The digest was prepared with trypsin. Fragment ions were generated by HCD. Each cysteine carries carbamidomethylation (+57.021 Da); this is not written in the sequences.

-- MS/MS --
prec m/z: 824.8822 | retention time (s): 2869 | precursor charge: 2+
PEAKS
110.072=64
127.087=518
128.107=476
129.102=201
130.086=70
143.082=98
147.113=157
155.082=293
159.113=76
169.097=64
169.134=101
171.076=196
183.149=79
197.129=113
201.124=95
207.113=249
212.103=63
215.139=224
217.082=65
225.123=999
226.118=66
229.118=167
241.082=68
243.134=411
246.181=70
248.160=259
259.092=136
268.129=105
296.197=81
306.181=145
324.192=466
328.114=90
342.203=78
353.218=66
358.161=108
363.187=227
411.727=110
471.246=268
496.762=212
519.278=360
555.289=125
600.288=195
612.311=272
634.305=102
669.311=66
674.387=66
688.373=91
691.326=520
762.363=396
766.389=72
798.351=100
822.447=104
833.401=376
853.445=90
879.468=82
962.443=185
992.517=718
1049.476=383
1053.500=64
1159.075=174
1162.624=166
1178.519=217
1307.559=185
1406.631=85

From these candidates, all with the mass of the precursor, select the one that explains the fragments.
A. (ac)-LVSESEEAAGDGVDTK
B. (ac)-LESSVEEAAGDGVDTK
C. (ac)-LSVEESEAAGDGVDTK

(C)

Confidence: 0.99
Peaks accounted for:
ion	m/z
a1	128.11
y1-H2O	129.10
y1-NH3	130.09
int. AA	143.08
y1	147.11
int. VE-CO	201.12
a2	215.14
int. ES	217.08
b2-H2O	225.12
int. VE	229.12
int. EE-H2O	241.08
b2	243.13
y2	248.16
int. EE	259.09
b3-H2O	324.19
b3	342.20
int. VEE	358.16
y3	363.19
b4	471.25
y5	519.28
b5	600.29
y6	634.31
b6-H2O	669.31
y7	691.33
y8	762.36
b7-H2O	798.35
y9	833.40
y10	962.44
y11	1049.48
y12	1178.52
y13	1307.56
y14	1406.63